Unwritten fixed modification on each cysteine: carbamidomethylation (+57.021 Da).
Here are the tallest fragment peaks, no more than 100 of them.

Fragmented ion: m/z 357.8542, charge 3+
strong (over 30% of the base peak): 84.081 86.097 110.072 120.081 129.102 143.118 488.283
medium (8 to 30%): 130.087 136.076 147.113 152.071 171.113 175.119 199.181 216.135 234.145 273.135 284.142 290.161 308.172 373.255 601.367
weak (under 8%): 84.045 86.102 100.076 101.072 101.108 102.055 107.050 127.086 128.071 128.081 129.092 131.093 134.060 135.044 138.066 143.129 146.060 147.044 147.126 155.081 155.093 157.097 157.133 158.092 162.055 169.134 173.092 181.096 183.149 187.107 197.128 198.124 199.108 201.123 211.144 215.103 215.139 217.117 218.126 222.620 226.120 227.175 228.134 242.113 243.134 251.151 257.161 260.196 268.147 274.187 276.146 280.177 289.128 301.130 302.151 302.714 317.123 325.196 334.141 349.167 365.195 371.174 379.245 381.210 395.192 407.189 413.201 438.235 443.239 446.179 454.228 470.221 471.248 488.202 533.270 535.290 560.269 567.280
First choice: QQLYTGFSK, 90%
Modified residues: none; Molecular formula: C49H74N12O15; Monoisotopic mass: 1070.5397 Da; Matched intensity: 38%; Protein's organism: Caenorhabditis elegans; Observed mass: 1070.541 Da; Order taken from the database: Q1-Y4
Assigned peaks:
Q-NH3 immonium: 84.045
K-NH3 immonium: 84.081
L/I immonium: 86.097
a1: 101.072
K immonium: 101.108
F immonium: 120.081
y1-H2O: 129.102
y1-NH3: 130.087
Y immonium: 136.076
y1: 147.113
y2-H2O: 216.135
y2-NH3: 217.117
y2: 234.145
y3: 381.210
y4: 438.235
b4: 533.270

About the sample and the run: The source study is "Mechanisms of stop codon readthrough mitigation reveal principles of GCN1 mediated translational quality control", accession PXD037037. Organisms in this study: Caenorhabditis elegans and Homo sapiens. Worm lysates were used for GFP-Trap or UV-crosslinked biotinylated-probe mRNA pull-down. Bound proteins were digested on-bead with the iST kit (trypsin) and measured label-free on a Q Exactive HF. Cleavage enzyme: trypsin. Instrument: Q Exactive HF, HCD.